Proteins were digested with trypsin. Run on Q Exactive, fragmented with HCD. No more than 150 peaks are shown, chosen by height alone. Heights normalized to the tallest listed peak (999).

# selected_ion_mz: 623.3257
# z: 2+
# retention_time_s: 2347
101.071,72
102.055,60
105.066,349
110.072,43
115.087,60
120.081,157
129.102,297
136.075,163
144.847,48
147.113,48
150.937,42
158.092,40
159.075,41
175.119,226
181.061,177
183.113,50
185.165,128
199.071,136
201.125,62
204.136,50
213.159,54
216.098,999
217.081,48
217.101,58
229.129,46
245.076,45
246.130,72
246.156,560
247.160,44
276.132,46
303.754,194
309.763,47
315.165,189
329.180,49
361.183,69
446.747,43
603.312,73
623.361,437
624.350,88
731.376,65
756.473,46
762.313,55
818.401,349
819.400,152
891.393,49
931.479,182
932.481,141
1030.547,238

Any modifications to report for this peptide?
None.

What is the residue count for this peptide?
11 residues long.

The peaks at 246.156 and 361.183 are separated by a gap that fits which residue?
The two peaks differ by 115.027; this matches aspartate (D), residue mass 115.027.

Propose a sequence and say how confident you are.
1. SQVISQLEDAR, probability 99%

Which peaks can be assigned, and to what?
101.071 -> imm Q, 102.055 -> imm E, 158.092 -> y_1-NH3, 175.119 -> y_1, 183.113 -> int IS-H2O, 185.165 -> int VI-CO, 199.071 -> b_2-NH3, 201.125 -> int IS, 213.159 -> int VI, 216.098 -> b_2, 217.081 -> int ED-CO, 217.101 -> b_2 M+1, 229.129 -> y_2-NH3, 245.076 -> int ED, 246.156 -> y_2, 247.160 -> y_2 M+1, 315.165 -> b_3, 329.180 -> int ISQ, 361.183 -> y_3, 603.312 -> y_5, 731.376 -> y_6, 818.401 -> y_7, 819.400 -> y_7 M+1, 931.479 -> y_8, 932.481 -> y_8 M+1, 1030.547 -> y_9